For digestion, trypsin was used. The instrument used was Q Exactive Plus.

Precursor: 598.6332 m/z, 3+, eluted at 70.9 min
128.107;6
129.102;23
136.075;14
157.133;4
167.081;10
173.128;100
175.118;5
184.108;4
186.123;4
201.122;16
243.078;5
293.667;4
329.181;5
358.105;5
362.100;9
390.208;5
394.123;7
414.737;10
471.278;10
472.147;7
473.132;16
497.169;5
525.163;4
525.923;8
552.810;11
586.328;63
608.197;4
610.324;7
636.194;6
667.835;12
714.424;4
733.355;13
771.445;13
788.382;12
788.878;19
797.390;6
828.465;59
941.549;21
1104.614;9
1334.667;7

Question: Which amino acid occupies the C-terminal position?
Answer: Arginine, R.

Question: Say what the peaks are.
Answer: 175.118 -> y1, 390.208 -> y3, 586.328 -> y5, 293.667 -> y5^2, 714.424 -> y6, 771.445 -> y7, 828.465 -> y8, 414.737 -> y8^2, 941.549 -> y9, 471.278 -> y9^2, 1104.614 -> y10, 552.810 -> y10^2, 610.324 -> y11^2, 1334.667 -> y12, 667.835 -> y12^2, 733.355 -> y13^2, 797.390 -> y14^2, 201.122 -> b2, 329.181 -> b3, 788.382 -> y14-H2O^2, 788.878 -> y14-NH3^2, 173.128 -> a2, 186.123 -> int GK, 362.100 -> int MDD, 394.123 -> int DDY, 525.163 -> int MDDY, 136.075 -> immonium Y

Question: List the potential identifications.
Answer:
1) TVQMDDYLGGKPVQSR - firm, 99%

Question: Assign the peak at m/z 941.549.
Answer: The ion y9 gives the peak at m/z 941.549; it corresponds to the last 9 residues (LGGKPVQSR), charge 1+.

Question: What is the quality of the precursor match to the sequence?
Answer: m/z (calc) = 598.6332; error = 0.0 ppm.

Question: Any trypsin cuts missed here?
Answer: No.

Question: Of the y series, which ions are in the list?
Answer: y1, y3, y5, y6, y7, y8, y9, y10, y11, y12, y13 and y14.